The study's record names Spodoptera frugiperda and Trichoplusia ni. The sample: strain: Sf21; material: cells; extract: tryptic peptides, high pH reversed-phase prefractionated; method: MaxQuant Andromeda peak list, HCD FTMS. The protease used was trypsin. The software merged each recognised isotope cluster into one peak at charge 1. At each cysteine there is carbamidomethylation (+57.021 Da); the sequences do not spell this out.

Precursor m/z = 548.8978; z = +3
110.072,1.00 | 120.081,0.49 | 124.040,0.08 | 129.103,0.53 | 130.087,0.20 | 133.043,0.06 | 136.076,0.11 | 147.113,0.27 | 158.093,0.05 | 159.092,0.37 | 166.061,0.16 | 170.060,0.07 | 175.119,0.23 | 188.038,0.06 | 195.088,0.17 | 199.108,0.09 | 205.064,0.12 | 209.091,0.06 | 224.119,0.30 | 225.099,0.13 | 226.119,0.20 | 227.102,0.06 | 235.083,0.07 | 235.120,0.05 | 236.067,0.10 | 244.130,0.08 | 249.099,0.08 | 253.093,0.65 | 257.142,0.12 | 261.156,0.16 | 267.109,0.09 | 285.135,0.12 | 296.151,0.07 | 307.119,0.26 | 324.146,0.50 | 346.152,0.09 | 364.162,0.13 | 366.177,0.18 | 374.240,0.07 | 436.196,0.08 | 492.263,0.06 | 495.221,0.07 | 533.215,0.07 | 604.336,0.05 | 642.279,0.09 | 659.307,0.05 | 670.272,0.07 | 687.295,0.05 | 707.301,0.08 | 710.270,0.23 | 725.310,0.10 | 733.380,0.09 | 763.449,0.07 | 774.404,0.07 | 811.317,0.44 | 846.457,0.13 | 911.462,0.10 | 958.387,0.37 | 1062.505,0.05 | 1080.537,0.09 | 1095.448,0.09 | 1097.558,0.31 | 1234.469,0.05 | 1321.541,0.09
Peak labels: 175.119 = y1, 436.196 = y3, 710.270 = y5, 811.317 = y6, 958.387 = y7, 1321.541 = y10, 324.146 = b2, 687.295 = b5, 1095.448 = b8, 158.093 = y1-NH3, 533.215 = y4-NH3, 267.109 = y4-NH3(2+), 296.151 = a2, 659.307 = a5, 199.108 = int(PE-CO), 209.091 = int(PE-H2O), 227.102 = int(PE), 235.120 = int(HP), 257.142 = int(HF-CO), 285.135 = int(HF), 346.152 = int(HPE-H2O), 364.162 = int(HPE), 110.072 = imm H, 120.081 = imm F, 133.043 = imm C(cam), 159.092 = imm W
Suggested sequence: WHPEHFTCNTCR
Confidence in the match: high, 99%
Calculated monoisotopic mass: 1643.6722 Da
Error: -0.4 ppm
Cleavages seen: 7 of 11
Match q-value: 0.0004
Neutral mass: 1643.672 Da
Order not shown by the fragments: W1-H2, P3-H5, T10-C11